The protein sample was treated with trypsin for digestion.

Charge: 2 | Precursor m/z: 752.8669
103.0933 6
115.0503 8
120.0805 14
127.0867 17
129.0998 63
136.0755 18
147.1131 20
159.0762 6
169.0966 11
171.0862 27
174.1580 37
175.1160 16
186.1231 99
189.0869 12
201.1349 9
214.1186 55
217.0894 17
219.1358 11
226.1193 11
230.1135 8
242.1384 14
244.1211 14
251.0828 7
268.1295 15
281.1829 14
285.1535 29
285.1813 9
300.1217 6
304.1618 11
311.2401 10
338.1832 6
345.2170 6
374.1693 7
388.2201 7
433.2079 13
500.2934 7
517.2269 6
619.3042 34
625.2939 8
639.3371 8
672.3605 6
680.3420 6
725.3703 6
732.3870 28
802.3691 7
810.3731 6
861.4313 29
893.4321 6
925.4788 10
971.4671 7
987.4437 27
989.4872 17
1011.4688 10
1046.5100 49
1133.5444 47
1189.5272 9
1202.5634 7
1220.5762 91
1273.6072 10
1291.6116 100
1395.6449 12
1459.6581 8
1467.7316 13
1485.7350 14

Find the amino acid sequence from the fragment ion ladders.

Neutral precursor mass: 1503.719 Da, from m/z 752.8669 at charge 2+.

y ladder as read from the C-terminus, with water plus a proton (19.018) as the base:
y1 175.1160: +156.0982 = R
y2 304.1618: +129.0458 = E
y3 433.2079: +129.0461 = E
y? 619.3042: +186.0963 = a gap that may be W, or S + V (this step gives no order)
y? 732.3870: +113.0828 = L/I
y? 861.4313: +129.0443 = E
y? 989.4872: +128.0559 = Q
y? 1046.5100: +57.0228 = G
y? 1133.5444: +87.0344 = S
y? 1220.5762: +87.0318 = S
y? 1291.6116: +71.0354 = A
Subtract the last y ion from the whole peptide (MH+): 213.11 = a gap that may be G + R, or N + V (this step gives no order)

Take a proton (1.007) as the start and read the b series from the N-terminus:
b2 214.1186: +213.1113 = a gap that may be G + R, or N + V (this step gives no order)
b3 285.1535: +71.0349 = A

What the steps support is [gap 213.1113]ASSGQEL[gap 186.0963]EER; they leave the rest open. Read L as L or I.

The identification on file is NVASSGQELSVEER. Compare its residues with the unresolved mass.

Gap 213.1113 -> NV (213.111)
Gap 186.0963 -> SV (186.100)
Peptide mass: 1503.717 Da (calculated).

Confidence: near certain, 99%
Annotated peaks: internal AS (159.08); y1 (175.12); a2 (186.12); b2 (214.12); b3-NH3 (268.13); b3 (285.15); y2 (304.16); y3 (433.21); y5 (619.30); y6 (732.39); y7 (861.43); y8 (989.49); y9 (1046.51); y10 (1133.54); y11-H2O (1202.56); y11 (1220.58); y12-H2O (1273.61); y12 (1291.61)